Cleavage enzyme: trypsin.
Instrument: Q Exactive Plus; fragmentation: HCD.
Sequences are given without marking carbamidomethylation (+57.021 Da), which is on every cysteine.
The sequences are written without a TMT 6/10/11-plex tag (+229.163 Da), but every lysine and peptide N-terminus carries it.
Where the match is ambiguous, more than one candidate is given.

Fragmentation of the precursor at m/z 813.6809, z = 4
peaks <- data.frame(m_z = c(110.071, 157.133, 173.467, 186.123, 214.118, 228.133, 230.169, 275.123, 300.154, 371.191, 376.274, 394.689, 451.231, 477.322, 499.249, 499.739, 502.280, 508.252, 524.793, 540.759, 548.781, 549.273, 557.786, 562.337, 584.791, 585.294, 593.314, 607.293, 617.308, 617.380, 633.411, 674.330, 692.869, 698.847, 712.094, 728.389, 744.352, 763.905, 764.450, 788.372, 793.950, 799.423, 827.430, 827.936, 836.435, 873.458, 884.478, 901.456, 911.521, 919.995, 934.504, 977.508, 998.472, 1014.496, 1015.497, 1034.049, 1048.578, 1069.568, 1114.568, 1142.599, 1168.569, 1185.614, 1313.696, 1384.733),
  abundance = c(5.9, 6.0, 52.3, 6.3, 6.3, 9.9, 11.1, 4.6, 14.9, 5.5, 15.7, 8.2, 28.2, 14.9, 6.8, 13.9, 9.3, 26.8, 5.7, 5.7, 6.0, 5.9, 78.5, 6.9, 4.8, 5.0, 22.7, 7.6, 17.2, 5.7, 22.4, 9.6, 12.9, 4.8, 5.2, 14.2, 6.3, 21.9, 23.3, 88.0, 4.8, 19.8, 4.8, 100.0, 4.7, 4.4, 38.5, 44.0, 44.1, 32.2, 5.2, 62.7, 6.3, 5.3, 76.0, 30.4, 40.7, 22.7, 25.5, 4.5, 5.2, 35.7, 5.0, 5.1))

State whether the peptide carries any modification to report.
No, nothing to report.

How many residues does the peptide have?
Number of residues: 28.

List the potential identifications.
- NGTDGNLNVAIDAIGAAAAQHHFMGVTK - near certain, 99%

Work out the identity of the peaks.
imm H (110.071), int(NV-CO) (186.123), int(NV) (214.118), int(NL) (228.133), whole tag (230.169), int(HH) (275.123), int(AID) (300.154), int(AIDA) (371.191), y1 (376.274), y2 (477.322), b3 (502.280), y7++ (524.793), b4 (617.308), y4 (633.411), b5 (674.330), y10++ (692.869), y11++ (728.389), y12++ (763.905), y5 (764.450), b6 (788.372), y13++ (799.423), y14++ (827.936), a7 (873.458), y15++ (884.478), b7 (901.456), y6 (911.521), y16++ (919.995), y17++ (977.508), b8-NH3 (998.472), b8 (1015.497), y18++ (1034.049), y7 (1048.578), y19++ (1069.568), b9 (1114.568), b10-NH3 (1168.569), y9 (1313.696), y10 (1384.733)

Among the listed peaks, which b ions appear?
b3, b4, b5, b6, b7, b8 and b9.

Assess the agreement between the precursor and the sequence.
Taking 813.6803 as the calculated m/z, the error equals +0.7 ppm.

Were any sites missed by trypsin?
Zero missed sites.

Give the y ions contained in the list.
y1, y2, y4, y5, y6, y7, y9, y10, y11, y12, y13, y14, y15, y16, y17, y18 and y19.